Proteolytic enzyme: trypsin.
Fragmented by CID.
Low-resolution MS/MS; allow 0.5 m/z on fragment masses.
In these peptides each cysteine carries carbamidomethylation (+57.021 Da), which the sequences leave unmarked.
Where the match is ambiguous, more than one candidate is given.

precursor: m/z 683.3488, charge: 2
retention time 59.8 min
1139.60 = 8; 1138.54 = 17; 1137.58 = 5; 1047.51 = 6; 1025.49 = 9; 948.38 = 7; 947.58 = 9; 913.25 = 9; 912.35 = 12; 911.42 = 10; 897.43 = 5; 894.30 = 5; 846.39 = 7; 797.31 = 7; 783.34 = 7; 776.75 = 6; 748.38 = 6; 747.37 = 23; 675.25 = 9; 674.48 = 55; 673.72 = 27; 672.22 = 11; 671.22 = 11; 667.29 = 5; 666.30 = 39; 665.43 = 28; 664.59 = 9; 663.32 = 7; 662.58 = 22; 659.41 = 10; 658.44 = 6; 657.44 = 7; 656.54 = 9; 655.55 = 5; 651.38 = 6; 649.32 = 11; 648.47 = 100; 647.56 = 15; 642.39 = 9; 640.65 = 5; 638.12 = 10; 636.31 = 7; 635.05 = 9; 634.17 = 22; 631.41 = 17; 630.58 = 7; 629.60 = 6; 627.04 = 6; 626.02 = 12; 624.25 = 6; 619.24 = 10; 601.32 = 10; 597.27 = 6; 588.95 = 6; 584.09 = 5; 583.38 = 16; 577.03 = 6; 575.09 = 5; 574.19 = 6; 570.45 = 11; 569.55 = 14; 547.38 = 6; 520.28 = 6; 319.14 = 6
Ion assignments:
- 319.14: y3
- 547.38: y5
- 634.17: y6
- 747.37: y7
- 846.39: y8
- 947.58: y9
- 583.38: y11++
- 520.28: b5
- 619.24: b6
- 1047.51: b10
- 601.32: b6-H2O
- 674.48: p-H2O++
- 635.05: y6 isotope
- 748.38: y7 isotope
Proposed sequence: SLAM(+15.99)TVLSEVGDK
How sure: 0.99
Molecular formula: C57H100N14O22S
Theoretical neutral mass: 1364.6857 Da
Precursor error: -2.0 ppm
Explained intensity: 24%
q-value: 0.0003
Order taken from the database: S1-L2, A3-M4, E9-V10, G11-K13